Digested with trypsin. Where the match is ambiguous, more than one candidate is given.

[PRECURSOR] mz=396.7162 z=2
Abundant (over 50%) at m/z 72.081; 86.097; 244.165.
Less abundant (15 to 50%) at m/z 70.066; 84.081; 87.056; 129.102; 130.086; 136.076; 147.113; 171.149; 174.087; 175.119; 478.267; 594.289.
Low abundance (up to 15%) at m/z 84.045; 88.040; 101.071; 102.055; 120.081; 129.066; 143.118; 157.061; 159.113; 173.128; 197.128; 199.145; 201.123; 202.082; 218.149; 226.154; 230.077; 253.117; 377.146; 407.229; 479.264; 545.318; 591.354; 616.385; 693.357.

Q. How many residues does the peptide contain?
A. 7 amino acid residues.

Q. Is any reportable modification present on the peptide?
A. No, nothing to report.

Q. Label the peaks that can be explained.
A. {"y1 +K": 147.113, "y2 +P": 244.165, "y3 +Y": 407.229, "y4 +A": 478.267, "y5 +I": 591.354, "b2 +NS": 202.082, "y1-H2O": 129.102, "y1-NH3": 130.086, "y2-H2O": 226.154, "a1": 87.056, "a2": 174.087, "SI-CO internal": 173.128, "SI internal": 201.123, "immonium P": 70.066, "immonium K-NH3": 84.081, "immonium L/I": 86.097, "immonium Y": 136.076}

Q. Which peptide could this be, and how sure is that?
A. NSIAYPK
Estimated confidence: 0.99
Runners-up: nothing close

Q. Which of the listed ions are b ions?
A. b2.

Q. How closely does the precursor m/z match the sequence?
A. The computed m/z is 396.7162; the error is therefore +0.1 ppm.

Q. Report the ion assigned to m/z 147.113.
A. m/z 147.113 = y1; the last residue (K), charge 1+.